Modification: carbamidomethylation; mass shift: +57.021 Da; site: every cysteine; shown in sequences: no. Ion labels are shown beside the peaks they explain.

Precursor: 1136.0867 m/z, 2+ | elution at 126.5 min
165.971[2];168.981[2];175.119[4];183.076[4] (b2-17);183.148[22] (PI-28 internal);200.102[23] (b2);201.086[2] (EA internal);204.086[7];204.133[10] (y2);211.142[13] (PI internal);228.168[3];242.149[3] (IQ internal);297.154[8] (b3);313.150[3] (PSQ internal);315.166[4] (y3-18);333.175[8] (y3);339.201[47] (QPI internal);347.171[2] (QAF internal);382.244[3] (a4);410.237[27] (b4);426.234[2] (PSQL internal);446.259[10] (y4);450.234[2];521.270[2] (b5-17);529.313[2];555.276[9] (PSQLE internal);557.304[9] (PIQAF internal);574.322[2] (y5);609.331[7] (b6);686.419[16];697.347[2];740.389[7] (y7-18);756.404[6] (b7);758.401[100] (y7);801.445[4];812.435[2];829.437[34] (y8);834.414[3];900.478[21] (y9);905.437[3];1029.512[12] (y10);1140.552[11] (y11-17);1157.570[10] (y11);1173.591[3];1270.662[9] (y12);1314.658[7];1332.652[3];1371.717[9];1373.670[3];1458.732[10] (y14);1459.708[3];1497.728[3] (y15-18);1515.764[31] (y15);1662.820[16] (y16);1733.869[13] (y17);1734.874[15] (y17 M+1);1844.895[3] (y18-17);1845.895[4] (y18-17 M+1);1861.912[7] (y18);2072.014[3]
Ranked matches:
- AQPIQAFGSTLQEAAPSQLEGK: 99%
Formula: C99H159N27O34; Precursor error: +2.0 ppm; Bonds covered: 17 of 21; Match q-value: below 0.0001; Protein match: DUF4706 domain-containing protein (EGK_02142, G7MFR2); Location: 166-187; Precursor neutral mass: 2270.159 Da

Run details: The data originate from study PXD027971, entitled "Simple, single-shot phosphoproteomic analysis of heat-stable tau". Species listed for the study: Macaca mulatta and Rattus norvegicus. Recorded for this sample: material: dorsolateral prefrontal cortex; time: 15.5 years of age; age group: young; extract: heat-stable fraction, total lysate (unenriched). The peptides result from digestion with trypsin. The spectra were recorded on Q Exactive.